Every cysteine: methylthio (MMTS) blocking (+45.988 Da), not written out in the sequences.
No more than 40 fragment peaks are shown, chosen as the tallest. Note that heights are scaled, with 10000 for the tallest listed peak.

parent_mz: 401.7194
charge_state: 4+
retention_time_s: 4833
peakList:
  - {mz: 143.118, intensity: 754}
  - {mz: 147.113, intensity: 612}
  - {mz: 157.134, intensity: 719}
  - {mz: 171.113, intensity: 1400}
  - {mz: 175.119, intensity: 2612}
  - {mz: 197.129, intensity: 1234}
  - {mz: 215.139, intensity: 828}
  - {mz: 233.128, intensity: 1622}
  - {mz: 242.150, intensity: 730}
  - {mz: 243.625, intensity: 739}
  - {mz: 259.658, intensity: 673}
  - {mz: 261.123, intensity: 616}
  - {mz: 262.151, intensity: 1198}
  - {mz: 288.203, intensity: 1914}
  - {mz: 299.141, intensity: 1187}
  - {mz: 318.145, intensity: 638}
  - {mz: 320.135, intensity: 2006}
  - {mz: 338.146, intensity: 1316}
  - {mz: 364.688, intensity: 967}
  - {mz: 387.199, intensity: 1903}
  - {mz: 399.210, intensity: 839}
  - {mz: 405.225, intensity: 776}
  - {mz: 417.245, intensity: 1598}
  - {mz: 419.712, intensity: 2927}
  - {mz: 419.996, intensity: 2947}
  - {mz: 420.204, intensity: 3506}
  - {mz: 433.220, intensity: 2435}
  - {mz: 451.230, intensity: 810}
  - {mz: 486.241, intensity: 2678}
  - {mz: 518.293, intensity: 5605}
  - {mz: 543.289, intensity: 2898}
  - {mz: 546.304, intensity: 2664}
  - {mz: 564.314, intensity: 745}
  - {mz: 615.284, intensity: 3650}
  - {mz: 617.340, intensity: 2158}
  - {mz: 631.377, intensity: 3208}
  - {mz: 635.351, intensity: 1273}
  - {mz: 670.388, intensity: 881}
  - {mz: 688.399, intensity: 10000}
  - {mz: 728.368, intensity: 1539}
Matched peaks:
175.119: y1
262.151: y2
399.210: y3
486.241: y4
243.625: y4(2+)
615.284: y5
728.368: y6
364.688: y6(2+)
338.146: b3
451.230: b4
564.314: b5
635.351: b6
299.141: y5-H2O(2+)
419.712: y7-H2O(2+)
420.204: y7-NH3(2+)
320.135: b3-H2O
433.220: b4-H2O
546.304: b5-H2O
617.340: b6-H2O
242.150: LQ internal
Candidates: {"EAHLLALQIESHSR": 0.99}
Mods: none
Molecular formula: C69H114N22O22
Precursor mass error: +0.4 ppm
Matched intensity: 47%
Bond coverage: 10 of 13
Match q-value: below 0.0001
Protein: G2 and S phase-expressed protein 1 (Gtse1, Q8R080)
Location: 86-99
Neutral mass: 1602.848 Da
Likely interfering peptide: LGLTEIR [z=2] - b2 171.113, y2 288.203, y3 417.245, y4 518.293, y5 631.377, y6 688.399

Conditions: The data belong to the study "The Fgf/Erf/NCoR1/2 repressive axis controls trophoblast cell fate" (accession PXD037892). The specimen is from Mus musculus. Recorded for this sample: strain: TSGFP trophoblast stem cell line; material: trophoblast stem cells; genotype: Tbl1x-3xFlag overexpression; treatment: PD0325901; dose: 3 µM; extract: anti-FLAG co-immunoprecipitation of nuclear extract, on-bead digest; method: Orbitrap Fusion Lumos. The proteins were cleaved with trypsin. Fragmentation by HCD.